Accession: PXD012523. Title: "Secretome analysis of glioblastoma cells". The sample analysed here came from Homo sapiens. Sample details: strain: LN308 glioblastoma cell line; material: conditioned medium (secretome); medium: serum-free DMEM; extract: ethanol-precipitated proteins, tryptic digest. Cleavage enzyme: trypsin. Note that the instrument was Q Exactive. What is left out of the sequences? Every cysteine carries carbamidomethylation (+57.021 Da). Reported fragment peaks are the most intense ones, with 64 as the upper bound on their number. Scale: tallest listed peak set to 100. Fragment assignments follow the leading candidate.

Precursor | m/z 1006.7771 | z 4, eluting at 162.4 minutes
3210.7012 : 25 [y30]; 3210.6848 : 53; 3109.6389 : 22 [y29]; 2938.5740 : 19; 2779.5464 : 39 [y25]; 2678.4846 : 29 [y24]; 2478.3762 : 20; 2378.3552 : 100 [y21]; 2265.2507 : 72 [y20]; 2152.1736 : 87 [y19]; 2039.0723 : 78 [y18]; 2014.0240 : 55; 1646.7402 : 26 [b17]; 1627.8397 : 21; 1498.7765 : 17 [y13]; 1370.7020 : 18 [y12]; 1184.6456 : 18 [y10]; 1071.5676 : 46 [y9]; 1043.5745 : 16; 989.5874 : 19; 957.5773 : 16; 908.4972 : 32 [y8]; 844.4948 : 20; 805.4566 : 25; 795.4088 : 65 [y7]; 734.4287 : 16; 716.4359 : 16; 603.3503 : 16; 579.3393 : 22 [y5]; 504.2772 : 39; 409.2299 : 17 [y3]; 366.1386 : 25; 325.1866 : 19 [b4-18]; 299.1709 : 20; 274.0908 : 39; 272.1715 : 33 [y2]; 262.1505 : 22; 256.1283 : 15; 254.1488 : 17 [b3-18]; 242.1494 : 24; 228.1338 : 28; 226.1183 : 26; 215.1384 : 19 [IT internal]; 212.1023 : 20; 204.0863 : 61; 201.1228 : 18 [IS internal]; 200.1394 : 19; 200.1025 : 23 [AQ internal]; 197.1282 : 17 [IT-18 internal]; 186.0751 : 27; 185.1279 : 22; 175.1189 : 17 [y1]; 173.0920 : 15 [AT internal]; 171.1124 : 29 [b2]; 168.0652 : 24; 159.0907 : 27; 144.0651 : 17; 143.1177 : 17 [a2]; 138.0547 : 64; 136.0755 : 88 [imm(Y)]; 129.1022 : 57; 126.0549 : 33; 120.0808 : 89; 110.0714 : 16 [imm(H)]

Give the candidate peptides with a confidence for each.
VATAQDDITGDGTTSNVLIIGELLKQADLYISEGLHPR
Confidence: 99%
Lower-ranked matches: n/a

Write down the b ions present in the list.
b2 and b17.